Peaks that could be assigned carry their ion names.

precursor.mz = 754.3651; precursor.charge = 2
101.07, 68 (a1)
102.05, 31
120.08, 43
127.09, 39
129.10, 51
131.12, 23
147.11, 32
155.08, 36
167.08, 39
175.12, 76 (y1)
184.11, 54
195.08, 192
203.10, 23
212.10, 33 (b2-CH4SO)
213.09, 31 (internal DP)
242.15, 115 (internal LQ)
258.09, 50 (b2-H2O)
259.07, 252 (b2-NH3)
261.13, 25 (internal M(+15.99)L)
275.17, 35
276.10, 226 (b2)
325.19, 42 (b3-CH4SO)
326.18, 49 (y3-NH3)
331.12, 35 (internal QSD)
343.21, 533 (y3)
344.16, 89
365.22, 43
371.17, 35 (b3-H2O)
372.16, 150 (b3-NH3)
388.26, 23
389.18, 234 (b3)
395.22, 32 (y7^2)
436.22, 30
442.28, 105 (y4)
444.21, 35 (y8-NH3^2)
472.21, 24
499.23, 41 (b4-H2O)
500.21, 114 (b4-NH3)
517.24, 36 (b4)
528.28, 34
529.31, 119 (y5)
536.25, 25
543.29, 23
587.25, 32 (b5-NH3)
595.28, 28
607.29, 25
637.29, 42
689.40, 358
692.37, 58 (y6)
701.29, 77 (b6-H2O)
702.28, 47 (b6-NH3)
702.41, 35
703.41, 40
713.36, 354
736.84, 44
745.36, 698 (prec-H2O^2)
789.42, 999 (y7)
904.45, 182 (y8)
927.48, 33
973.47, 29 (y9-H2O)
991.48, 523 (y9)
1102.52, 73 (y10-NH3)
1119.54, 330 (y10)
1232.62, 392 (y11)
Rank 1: QM(+15.99)LQSDPYSVPAR - almost certain
Modifications: oxidation on M2
Theoretical neutral mass: 1506.7137 Da
Error: +1.3 ppm
Bonds covered: 10 of 12
Species: Homo sapiens

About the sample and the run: Sample from Homo sapiens. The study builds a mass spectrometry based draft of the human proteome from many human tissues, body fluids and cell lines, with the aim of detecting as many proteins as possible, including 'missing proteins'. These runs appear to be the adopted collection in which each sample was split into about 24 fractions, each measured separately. Spectra were acquired by HCD fragmentation.